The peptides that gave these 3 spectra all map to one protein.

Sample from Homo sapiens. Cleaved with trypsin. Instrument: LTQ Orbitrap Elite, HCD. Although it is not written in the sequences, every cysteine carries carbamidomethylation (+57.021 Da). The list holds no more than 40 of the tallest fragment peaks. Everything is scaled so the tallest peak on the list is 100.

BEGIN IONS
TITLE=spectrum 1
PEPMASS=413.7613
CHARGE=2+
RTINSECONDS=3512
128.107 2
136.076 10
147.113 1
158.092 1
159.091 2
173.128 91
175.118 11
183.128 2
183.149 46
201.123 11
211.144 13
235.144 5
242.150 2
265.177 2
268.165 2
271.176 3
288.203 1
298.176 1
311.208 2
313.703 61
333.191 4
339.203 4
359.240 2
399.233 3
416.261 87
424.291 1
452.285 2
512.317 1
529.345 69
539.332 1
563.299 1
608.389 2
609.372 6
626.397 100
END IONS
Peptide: SLPLGALR [firm, 99%]
Fragment annotation: y1-NH3 at 158.092; a2 at 173.128; y1 at 175.118; internal LP-CO at 183.149; b2 at 201.123; internal LP at 211.144; internal LGA at 242.150; y5++ at 265.177; internal PLG at 268.165; y2-NH3 at 271.176; y2 at 288.203; b3 at 298.176; y6++ at 313.703; internal PLGA at 339.203; y3 at 359.240; y4-NH3 at 399.233; y4 at 416.261; internal PLGAL at 452.285; y5-NH3 at 512.317; y5 at 529.345; y6-NH3 at 609.372; y6 at 626.397

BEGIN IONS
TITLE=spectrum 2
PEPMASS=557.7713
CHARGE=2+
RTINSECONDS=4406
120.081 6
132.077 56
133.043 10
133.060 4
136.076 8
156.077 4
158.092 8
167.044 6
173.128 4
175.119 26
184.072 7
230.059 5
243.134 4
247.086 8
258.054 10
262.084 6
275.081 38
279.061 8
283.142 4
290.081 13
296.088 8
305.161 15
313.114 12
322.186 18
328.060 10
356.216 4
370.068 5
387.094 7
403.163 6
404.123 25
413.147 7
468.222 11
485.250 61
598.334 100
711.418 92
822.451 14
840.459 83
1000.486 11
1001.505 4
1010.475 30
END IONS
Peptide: NCEILYFR [firm, 99%]
Fragment annotation: imm(F) at 120.081; imm(C(cam)) at 133.043; imm(Y) at 136.076; y1-NH3 at 158.092; y1 at 175.119; internal EI at 243.134; a2 at 247.086; b2-NH3 at 258.054; internal CE-CO at 262.084; b2 at 275.081; internal CE at 290.081; y2-NH3 at 305.161; y2 at 322.186; y5++ at 356.216; b3-NH3 at 387.094; internal CEI at 403.163; b3 at 404.123; y3-NH3 at 468.222; y3 at 485.250; y4 at 598.334; y5 at 711.418; y6-H2O at 822.451; y6 at 840.459; y7 at 1000.486

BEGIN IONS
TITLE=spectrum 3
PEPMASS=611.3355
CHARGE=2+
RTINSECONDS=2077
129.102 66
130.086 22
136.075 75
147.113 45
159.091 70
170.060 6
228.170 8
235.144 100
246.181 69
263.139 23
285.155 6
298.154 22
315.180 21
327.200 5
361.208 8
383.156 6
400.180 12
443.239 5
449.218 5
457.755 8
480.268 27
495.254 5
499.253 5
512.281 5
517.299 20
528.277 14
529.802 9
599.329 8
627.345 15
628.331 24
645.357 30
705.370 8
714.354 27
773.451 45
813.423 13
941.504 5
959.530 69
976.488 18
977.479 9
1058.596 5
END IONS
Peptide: YVWKQGVDVK [firm, 99%]
Fragment annotation: y1-H2O at 129.102; y1-NH3 at 130.086; imm(Y) at 136.075; y1 at 147.113; imm(W) at 159.091; y2-H2O at 228.170; a2 at 235.144; y2 at 246.181; b2 at 263.139; internal QGV at 285.155; internal WK at 315.180; y3 at 361.208; internal QGVD at 400.180; internal WKQ at 443.239; b3 at 449.218; y8++ at 480.268; y5 at 517.299; y9++ at 529.802; y6-H2O at 627.345; y6-NH3 at 628.331; y6 at 645.357; b5 at 705.370; y7 at 773.451; y8 at 959.530; b8 at 976.488; y9 at 1058.596

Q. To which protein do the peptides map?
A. Platelet glycoprotein Ib alpha chain (GP1BA, P07359).

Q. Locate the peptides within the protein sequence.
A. SLPLGALR (130-137), NCEILYFR (226-233), YVWKQGVDVK (244-253).

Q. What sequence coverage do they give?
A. Coverage: 26 of 652 residues, 4%.